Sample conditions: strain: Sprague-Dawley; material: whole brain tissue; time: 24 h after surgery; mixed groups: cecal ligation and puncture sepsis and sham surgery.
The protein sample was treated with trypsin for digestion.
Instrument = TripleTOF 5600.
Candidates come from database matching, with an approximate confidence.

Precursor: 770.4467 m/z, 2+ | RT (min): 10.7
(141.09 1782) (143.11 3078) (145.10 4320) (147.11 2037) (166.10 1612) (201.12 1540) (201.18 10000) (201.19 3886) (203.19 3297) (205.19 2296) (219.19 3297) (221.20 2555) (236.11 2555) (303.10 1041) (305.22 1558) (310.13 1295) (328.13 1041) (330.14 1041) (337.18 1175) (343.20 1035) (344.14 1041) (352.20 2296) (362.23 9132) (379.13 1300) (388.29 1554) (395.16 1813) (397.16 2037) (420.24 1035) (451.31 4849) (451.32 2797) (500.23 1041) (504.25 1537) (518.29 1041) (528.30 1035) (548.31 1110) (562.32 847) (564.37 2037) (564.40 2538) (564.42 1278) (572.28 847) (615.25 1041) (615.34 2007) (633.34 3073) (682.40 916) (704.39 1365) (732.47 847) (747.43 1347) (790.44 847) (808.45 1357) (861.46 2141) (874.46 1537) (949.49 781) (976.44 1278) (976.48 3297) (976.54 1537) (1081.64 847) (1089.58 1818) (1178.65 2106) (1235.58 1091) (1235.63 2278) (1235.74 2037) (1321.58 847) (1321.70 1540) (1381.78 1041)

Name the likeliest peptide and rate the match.
[iTRAQ8plex]-GPSSVEDIK[iTRAQ8plex], probability 98%

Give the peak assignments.
451.32 -> y1+ +K[iTRAQ8plex]; 564.40 -> y2+ +I; 1178.65 -> y8+; 362.23 -> b1+ +[iTRAQ8plex]-G; 633.34 -> b4+ +PSS; 861.46 -> b6+ +VE; 976.48 -> b7+ +D; 1089.58 -> b8+ +I; 790.44 -> y4-H2O+; 976.54 -> y6-H2O+; 528.30 -> b3-H2O+; 615.34 -> b4-H2O+; 500.23 -> internal PSSVE; 615.25 -> internal PSSVED

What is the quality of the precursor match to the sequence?
Theory gives m/z 770.4455; the error is then +1.5 ppm.

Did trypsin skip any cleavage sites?
Count: 0.

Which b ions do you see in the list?
b1, b4, b6, b7 and b8.

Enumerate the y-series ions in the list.
y1, y2 and y8.